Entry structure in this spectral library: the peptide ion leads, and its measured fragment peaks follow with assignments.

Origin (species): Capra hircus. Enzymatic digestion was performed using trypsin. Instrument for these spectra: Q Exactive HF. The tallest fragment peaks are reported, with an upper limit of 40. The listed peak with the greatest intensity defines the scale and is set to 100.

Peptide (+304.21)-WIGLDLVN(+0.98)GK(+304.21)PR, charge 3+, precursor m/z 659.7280
130.065 = 16
141.091 = 14
145.101 = 15
147.109 = 23
159.092 = 13 Imm-W
159.104 = 13
163.111 = 16
165.118 = 9
171.113 = 10 internal-IG
175.119 = 13 y1
201.182 = 28
203.184 = 29
205.191 = 13
219.193 = 16
221.195 = 12
229.117 = 14 internal-LD
255.147 = 30 y2-NH3
272.174 = 44
286.140 = 21 internal-GLD
305.209 = 17 whole tag
381.249 = 100 y4^2
399.224 = 17 internal-IGLD
438.762 = 36 y5^2
457.289 = 17
463.293 = 24 a1
491.288 = 52 b1
544.839 = 11 y7^2
604.373 = 19 b2
615.386 = 10
619.395 = 9
661.393 = 19 b3
744.457 = 10 y4-NH3
761.490 = 79 y4
859.492 = 13 y5-NH3
876.516 = 74 y5
889.505 = 42 b5
975.586 = 28 y6
1088.668 = 14 y7
1203.702 = 13 y8
1373.802 = 18 y10
Assignment confidence: 99%

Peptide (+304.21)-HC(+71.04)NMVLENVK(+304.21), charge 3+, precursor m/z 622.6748
102.055 = 11 Imm-E
110.071 = 75 Imm-H
136.076 = 14
141.092 = 23
145.100 = 25
147.059 = 9
147.109 = 37
149.117 = 14
153.108 = 15
157.097 = 12
159.104 = 12
163.111 = 15
169.134 = 13
175.119 = 21
197.129 = 13
201.182 = 49
203.184 = 52
205.190 = 20
219.192 = 44
221.194 = 34
221.637 = 13 b1^2
223.201 = 14
305.209 = 21 whole tag
308.662 = 20 b2^2
313.169 = 36
323.220 = 28
351.683 = 17
365.182 = 9
365.682 = 100 b3^2
374.230 = 9
417.203 = 9
431.201 = 38 b4^2
433.268 = 12
440.278 = 10
442.266 = 14 b1
451.314 = 45 y1
508.337 = 9
681.401 = 10
730.360 = 9 b3
861.410 = 9 b4
Assignment confidence: 90%

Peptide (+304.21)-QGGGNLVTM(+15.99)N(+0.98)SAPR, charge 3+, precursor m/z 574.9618
101.071 = 10 Imm-Q
104.053 = 13 Imm-M
110.071 = 100
139.087 = 10
141.103 = 10
143.104 = 10
145.101 = 13
147.109 = 21
153.107 = 19
159.104 = 10
163.111 = 11
175.120 = 14 y1
201.182 = 35
203.183 = 22
205.191 = 12
219.193 = 32
221.194 = 17
255.146 = 20 y2-NH3
272.172 = 10 y2
305.208 = 17
323.219 = 43
376.246 = 55
416.234 = 12
430.241 = 38 y4
433.268 = 32 b1
451.316 = 15
454.584 = 11
545.266 = 22 y5
561.319 = 17
604.335 = 10 b4
612.849 = 14
626.838 = 23
690.390 = 11
718.374 = 74 b5
729.349 = 50 y7-CH4SO
793.348 = 15 y7
799.418 = 12
803.460 = 11
828.416 = 14 y8-CH4SO
831.465 = 16 b6
Assignment confidence: 99%